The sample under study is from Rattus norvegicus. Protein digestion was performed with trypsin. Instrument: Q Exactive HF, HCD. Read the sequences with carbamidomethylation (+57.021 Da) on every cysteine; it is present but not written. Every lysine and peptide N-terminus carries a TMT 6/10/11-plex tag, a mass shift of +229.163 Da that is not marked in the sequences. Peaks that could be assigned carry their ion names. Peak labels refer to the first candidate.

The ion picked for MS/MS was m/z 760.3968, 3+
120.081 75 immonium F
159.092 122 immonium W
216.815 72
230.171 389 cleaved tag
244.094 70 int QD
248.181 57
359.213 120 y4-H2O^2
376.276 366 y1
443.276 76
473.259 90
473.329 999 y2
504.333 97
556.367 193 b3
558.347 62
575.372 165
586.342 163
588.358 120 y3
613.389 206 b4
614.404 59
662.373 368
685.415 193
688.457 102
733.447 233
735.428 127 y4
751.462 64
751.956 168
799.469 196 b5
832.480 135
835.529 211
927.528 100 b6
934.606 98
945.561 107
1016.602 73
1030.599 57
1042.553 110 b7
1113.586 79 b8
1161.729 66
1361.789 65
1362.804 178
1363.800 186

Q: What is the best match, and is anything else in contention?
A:
1. NVLGWQDANSTEFDPK 99%
Probable second peptide in the scan: ENLVFLAQK/2 at m/z 760.47, with b2 473.259, y2 504.333, y3 575.372, b3 586.342, y4 688.457, b5 832.480, y5 835.529, b6 945.561, b7 1016.602, y8 1161.729